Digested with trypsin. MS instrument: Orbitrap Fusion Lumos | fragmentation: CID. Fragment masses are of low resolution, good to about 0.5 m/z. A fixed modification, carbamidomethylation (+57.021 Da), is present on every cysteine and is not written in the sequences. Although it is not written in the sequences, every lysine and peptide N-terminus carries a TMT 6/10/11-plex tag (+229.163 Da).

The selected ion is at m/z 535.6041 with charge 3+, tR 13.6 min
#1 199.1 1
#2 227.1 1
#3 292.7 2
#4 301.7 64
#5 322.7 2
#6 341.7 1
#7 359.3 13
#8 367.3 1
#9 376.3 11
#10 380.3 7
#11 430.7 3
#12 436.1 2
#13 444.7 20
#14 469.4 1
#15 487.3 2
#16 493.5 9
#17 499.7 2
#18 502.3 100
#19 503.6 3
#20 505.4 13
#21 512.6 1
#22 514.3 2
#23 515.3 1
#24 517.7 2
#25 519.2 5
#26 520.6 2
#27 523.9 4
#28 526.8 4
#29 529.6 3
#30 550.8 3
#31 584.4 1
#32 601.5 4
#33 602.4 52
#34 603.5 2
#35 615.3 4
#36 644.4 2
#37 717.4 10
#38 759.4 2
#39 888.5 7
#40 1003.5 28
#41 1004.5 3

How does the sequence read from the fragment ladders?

The precursor m/z of 535.6041 at charge 3+ translates to a neutral mass of 1603.790 Da.

y series | from C-terminus | start H2O + H+ (19.018):
y1 376.3: +357.3 = K(+229.16)
y2 505.4: +129.1 = E
y3 602.4: +97.0 = P
y4 717.4: +115.0 = D
From the final y ion to the whole peptide (MH+): 887.4 = a gap, left open

b ladder, read from the N-terminal end, beginning with a proton (1.007):
b1 367.3: +366.3 = H with the terminal +229.16
b3 644.4: +277.1 = a gap, perhaps N + Y
b4 759.4: +115.0 = D
b5 888.5: +129.1 = E
b6 1003.5: +115.0 = D
Beyond the last b ion, up to the whole peptide (MH+, less water): 583.3 = a gap, left open

Sequence with mass gaps: H(277.1 Da)DEDPEK.

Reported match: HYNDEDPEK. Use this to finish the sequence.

Gap 277.1 -> YN (277.106)
Its calculated mass is 1603.788 Da, and the precursor gives 1603.790.

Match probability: 0.99
Fragment ions: 301.7 (y3²⁺), 359.3 (y4²⁺ or y1-NH3), 367.3 (b1), 376.3 (y1), 380.3 (b4²⁺), 444.7 (b5²⁺), 487.3 (y2-H2O), 493.5 (b6-H2O²⁺), 502.3 (b6²⁺ or a2), 505.4 (y2), 550.8 (b7²⁺), 602.4 (y3), 603.5 (y3 13C), 615.3 (b8²⁺), 644.4 (b3), 717.4 (y4), 759.4 (b4), 888.5 (b5), 1003.5 (b6), 1004.5 (b6 13C)